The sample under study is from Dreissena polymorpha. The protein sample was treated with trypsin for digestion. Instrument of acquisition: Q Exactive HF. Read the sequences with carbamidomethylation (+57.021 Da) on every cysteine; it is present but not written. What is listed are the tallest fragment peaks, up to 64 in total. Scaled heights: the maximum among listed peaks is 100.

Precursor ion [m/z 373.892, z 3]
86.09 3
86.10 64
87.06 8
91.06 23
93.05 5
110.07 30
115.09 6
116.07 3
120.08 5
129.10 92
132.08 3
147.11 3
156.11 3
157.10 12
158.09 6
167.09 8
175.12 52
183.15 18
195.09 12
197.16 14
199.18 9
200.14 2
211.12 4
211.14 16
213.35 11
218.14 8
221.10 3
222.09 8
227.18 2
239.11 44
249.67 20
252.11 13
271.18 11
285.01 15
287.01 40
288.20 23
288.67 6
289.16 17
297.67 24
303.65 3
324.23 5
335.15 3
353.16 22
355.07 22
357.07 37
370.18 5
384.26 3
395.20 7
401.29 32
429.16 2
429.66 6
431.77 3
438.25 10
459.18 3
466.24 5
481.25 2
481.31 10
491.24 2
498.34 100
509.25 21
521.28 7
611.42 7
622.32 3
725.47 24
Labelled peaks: y1 +R (175.12) | y2 +L (288.20) | y3 +L (401.29) | y4 +P (498.34) | y4(2+) (249.67) | y5 +I (611.42) | y6 +N (725.47) | y7(2+) +H (431.77) | b2 +GV (157.10) | b4 +TH (395.20) | b5 +N (509.25) | y1-17 (158.09) | y2-17 (271.18) | y3-17 (384.26) | y4-17 (481.31) | b5-18 (491.24) | a2 (129.10) | int. IP-28 (183.15) | int. LL-28 (199.18) | int. TH-28 (211.12) | int. IP (211.14) | int. TH-18 (221.10) | int. LL (227.18) | int. TH (239.11) | int. HN (252.11) | int. IPL (324.23) | int. THN-18 (335.15) | int. THN (353.16) | int. THNI (466.24) | immonium L/I (86.10) | immonium N (87.06) | immonium H (110.07)
Top candidate: GVTHNIPLLR (confidence 99%)
Formula: C50H86N16O13
Bond coverage: 8 of 9
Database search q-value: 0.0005
Taxon: Dreissena polymorpha
Residues whose order the peaks leave open: G1-V2